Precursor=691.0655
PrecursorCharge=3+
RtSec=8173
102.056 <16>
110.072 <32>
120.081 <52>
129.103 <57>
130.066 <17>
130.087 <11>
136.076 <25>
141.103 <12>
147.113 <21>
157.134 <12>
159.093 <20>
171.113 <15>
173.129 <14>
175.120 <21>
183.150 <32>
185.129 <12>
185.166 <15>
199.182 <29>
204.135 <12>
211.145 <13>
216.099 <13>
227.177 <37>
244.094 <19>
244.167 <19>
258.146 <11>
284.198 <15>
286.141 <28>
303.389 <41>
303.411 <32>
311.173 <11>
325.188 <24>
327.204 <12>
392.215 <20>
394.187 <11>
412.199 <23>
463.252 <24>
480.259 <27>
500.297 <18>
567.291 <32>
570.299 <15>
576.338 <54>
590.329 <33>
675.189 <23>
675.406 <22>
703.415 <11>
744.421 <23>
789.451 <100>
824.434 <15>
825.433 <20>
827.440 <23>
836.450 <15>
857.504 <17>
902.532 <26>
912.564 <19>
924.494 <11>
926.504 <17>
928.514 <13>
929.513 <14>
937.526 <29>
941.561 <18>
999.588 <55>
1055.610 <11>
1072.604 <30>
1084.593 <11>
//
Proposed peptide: AKHFFLLTNPLNVLASASK, probability 99%
Molecular formula: C97H155N25O25
Monoisotopic mass: 2070.1626 Da
Precursor error: +5.8 ppm
Explained intensity: 41%
Cleavages seen: 10 of 18
Source protein: Sideroflexin-1-3 (Sfxn1-3, Q9VN13)
Location: 23-41
Residues whose order the peaks leave open: A1-L6, T8-N9, S16-S18
Marked peaks: 789.45: y8, 129.10: y1-H2O, 999.59: y10, 576.34: y6, 120.08: imm(F), 110.07: imm(H), 1072.60: b9, 902.53: y9, 463.25: y5, 325.19: int NPL, 744.42: b6, 675.41: y7, 147.11: y1, 392.22: y4, 500.30: y10^2, 857.50: b7, 284.20: int VLA, 327.20: int LNV, 130.09: y1-NH3

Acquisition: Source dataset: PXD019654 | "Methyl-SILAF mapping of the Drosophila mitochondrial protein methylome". Sample: Drosophila melanogaster. Protease: trypsin. Fragmented using HCD.